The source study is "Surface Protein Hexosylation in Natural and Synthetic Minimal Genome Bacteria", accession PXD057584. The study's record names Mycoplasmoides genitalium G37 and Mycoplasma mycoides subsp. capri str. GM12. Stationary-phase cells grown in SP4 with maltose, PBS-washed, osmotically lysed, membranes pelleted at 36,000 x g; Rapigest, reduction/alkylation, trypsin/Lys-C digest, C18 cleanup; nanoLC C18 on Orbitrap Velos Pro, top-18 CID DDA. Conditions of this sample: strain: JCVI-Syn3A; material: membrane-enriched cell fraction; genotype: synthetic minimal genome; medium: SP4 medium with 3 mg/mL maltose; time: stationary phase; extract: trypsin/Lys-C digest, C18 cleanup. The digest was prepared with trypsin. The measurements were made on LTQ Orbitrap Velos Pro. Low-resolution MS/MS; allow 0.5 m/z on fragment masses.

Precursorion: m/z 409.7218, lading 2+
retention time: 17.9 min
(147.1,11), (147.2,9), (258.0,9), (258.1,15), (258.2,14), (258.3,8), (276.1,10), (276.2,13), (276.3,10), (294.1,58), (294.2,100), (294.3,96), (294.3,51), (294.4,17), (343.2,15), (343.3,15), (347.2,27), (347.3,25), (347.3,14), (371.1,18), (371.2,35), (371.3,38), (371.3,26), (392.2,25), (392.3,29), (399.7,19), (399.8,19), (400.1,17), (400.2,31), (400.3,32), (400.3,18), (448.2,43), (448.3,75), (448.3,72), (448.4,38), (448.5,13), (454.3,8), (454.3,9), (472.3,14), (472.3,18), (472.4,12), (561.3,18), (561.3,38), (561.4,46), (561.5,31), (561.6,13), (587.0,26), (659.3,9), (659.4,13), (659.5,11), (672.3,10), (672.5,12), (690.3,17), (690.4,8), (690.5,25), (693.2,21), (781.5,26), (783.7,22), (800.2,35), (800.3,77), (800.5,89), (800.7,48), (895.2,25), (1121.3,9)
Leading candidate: AGEITATR - fairly high
Molecular formula: C33H59N11O13
Monoisotopic mass: 817.4294 Da
From protein: TrkA-C domain protein (TS59_0835, A0AAE2EIB7)
Protein positions: 130-137
Order not fixed by the main ion series: A1-G2, T7-R8
Marked peaks: 258.1: b3 | 276.2: y2 | 347.2: y3 | 371.3: b4 | 400.3: precursor-H2O^2+ | 448.3: y4 | 454.3: b5-H2O | 472.3: b5 | 561.4: y5 | 672.5: y6-H2O | 690.5: y6